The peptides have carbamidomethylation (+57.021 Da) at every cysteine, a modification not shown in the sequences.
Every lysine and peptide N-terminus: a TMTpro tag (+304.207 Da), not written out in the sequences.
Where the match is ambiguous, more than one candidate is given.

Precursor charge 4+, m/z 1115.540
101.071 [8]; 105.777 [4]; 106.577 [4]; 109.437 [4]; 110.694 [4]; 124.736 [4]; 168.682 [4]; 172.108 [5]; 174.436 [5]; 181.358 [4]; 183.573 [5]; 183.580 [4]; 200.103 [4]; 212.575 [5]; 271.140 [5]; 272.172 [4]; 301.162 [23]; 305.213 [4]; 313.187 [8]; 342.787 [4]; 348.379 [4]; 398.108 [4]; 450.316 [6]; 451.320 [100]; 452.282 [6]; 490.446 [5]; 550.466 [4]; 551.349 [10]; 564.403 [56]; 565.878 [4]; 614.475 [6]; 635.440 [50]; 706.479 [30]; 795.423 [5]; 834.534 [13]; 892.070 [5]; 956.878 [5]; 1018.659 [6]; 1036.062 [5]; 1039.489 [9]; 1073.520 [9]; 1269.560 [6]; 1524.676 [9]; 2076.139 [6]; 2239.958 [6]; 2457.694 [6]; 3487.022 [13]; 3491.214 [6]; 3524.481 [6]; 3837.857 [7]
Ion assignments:
451.320  y1 +K
564.403  y2 +L
635.440  y3 +A
706.479  y4 +A
834.534  y5 +Q
1018.659  y7 +AL
452.282  b1 +F
551.349  b2 +V
795.423  b4 +DE
1039.489  b6 +ED
1524.676  b12
172.108  int. QA-CO
200.103  int. QA
271.140  int. QAA
313.187  int. ALQ
101.071  immonium Q
305.213  intact tag
Candidate: FVDEEDGGDGQAGPDEGEVDSCLRQGNMTAALQAALK [90%]
Molecular formula: C173[13C]14H298N48[15N]4O69S2
Protein match: Actin-related protein 2/3 complex subunit 5 (ARPC5, O15511)
Stretches of unproven order: D3-E4, E5-D6, G7-A12, G13-A30, A31-L32

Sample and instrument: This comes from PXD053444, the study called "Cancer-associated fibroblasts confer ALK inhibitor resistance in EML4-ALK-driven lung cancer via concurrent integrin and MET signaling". The sample originates from Homo sapiens. Conditions of this sample: run type: fraction series; extract: whole proteome (no phospho-enrichment); tmt channels: vehicle (DMSO) or ALK inhibitor (AL1), monoculture or coculture with fibroblasts, 4 replicates each; fraction: 11. Proteolysis: trypsin. Instrument and fragmentation method: Q Exactive, HCD.